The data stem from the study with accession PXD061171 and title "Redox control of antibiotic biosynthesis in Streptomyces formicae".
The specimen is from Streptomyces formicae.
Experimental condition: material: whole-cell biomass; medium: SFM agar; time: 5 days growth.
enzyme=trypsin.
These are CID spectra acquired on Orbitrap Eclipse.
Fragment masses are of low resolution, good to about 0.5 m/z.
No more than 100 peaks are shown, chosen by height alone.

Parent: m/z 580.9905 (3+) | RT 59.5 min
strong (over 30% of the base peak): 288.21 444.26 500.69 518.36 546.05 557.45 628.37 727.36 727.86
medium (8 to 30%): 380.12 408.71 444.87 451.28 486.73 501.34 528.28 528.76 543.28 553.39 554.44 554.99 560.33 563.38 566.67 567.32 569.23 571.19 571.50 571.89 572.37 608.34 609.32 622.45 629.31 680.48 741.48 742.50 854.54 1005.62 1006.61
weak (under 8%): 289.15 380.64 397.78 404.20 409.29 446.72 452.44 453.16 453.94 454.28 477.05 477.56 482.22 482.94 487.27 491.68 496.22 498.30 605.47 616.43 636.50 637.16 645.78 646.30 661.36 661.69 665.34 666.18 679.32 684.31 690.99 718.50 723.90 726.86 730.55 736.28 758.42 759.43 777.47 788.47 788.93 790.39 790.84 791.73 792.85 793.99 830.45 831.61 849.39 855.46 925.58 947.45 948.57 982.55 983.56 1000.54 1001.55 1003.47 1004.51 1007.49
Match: [+304.2071]-STEHGALLGPADIR (99%)
Calculated mass: 1739.9491 Da | Precursor mass error: +0.3 ppm | Matched intensity: 41% | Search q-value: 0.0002 | Protein: Ribosomal RNA small subunit methyltransferase A (rsmA, A0A291Q9X8) | Protein positions: 2-15 | Organism: Streptomyces formicae | Neutral mass: 1739.950 Da | Order taken from the database: S1-E3, P10-D12, I13-R14
Fragment matches:
y2 288.21
y5 571.19
y6 628.37
y7 741.48
y8 854.54
y9 925.58
y11^2 560.33
b3 622.45
b4 759.43
b5^2 408.71
b6^2 444.26
b7 1000.54
b7^2 500.69
b8^2 557.45
b12^2 727.36
y5-H2O 553.39
y6 iso1 629.31
y7 iso1 742.50
y8 iso1 855.46